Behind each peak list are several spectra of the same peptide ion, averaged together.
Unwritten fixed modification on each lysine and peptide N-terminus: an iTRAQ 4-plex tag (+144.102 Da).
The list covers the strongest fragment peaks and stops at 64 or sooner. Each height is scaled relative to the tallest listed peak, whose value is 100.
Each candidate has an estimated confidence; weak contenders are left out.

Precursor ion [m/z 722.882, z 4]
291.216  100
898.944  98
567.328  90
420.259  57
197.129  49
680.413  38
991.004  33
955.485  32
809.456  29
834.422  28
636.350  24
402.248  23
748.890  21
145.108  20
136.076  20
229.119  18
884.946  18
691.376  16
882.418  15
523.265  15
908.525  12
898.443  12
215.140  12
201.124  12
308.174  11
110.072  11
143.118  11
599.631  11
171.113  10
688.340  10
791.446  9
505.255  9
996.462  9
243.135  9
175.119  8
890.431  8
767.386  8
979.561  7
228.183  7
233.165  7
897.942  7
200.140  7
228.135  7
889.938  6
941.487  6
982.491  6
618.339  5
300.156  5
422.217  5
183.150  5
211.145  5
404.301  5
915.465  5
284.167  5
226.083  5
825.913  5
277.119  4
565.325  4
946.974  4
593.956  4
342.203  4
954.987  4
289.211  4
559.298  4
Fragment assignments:
y1 +K: 291.22
y2 +E: 420.26
y3 +F: 567.33
y3^2: 284.17
y4 +L: 680.41
y5 +E: 809.46
y6 +V: 908.53
y7 +A: 979.56
b1 +Y: 308.17
b3 +GG: 422.22
b4 +T: 523.27
b5 +L: 636.35
b6 +M: 767.39
b7 +D: 882.42
b8 +N: 996.46
b10^2 +LK: 691.38
b11^2 +D: 748.89
b13^2 +GN: 834.42
b14^2 +E: 898.94
b15^2 +L: 955.49
b16^2 +A: 991.00
y2-H2O: 402.25
y5-H2O: 791.45
b4-H2O: 505.26
b5-H2O: 618.34
b13-NH3^2: 825.91
b14-H2O^2: 889.94
b14-NH3^2: 890.43
b15-NH3^2: 946.97
b16-NH3^2: 982.49
internal AV-CO: 143.12
internal AV: 171.11
internal TL-H2O: 197.13
internal NL-CO: 200.14
internal VE-CO: 201.12
internal TL: 215.14
internal NL: 228.14
internal VE: 229.12
internal EL: 243.14
internal FE: 277.12
internal AVE: 300.16
internal VEL: 342.20
internal KDGN: 559.30
imm. Y: 136.08
tag ion: 145.11
Rank 1: YGGTLMDNLKDGNELAVELFEK
Confidence in the match: 99%
Modifications: only the fixed ones
Chemical formula: C120[13C]9H206N29[15N]3O40S
Calculated monoisotopic mass: 2887.5003 Da
Cleavages seen: 18 of 21

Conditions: Species: Plasmodium falciparum. Peptides were fragmented with HCD.